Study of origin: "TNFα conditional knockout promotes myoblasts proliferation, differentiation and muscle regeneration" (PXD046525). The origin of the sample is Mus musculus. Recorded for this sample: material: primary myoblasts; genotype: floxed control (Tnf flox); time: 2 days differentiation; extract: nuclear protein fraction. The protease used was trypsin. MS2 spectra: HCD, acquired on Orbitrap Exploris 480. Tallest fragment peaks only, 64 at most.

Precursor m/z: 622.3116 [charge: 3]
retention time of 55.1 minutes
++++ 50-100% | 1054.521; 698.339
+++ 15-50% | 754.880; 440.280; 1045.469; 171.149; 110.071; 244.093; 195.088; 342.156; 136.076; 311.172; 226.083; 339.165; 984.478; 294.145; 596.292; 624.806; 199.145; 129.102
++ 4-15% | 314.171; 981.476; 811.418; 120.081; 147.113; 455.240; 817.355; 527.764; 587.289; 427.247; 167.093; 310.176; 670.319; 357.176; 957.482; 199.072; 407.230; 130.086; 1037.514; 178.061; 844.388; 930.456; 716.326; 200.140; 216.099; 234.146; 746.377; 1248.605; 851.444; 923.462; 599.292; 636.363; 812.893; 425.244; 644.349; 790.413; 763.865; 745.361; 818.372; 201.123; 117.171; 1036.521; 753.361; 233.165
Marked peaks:
- imm H, 110.071
- imm F, 120.081
- y1-H2O+, 129.102
- y1-NH3+, 130.086
- imm Y, 136.076
- y1+, 147.113
- int GH-CO, 167.093
- int GH, 195.088
- a2+, 216.099
- b2-H2O+, 226.083
- b2+, 244.093
- y4++, 294.145
- y2+, 310.176
- b3-H2O+, 339.165
- int FGH, 342.156
- b3+, 357.176
- int LFGH, 455.240
- y8++, 527.764
- y9++, 596.292
- y10++, 624.806
- y11++, 698.339
- y5+, 716.326
- y12++, 754.880
- b7+, 811.418
- y6+, 844.388
- y8+, 1054.521
- y10+, 1248.605
Putative IDs:
* ENILFGHPLQENYYK, very high, 99%
Bond coverage: 11 of 14; Observed mass: 1863.913 Da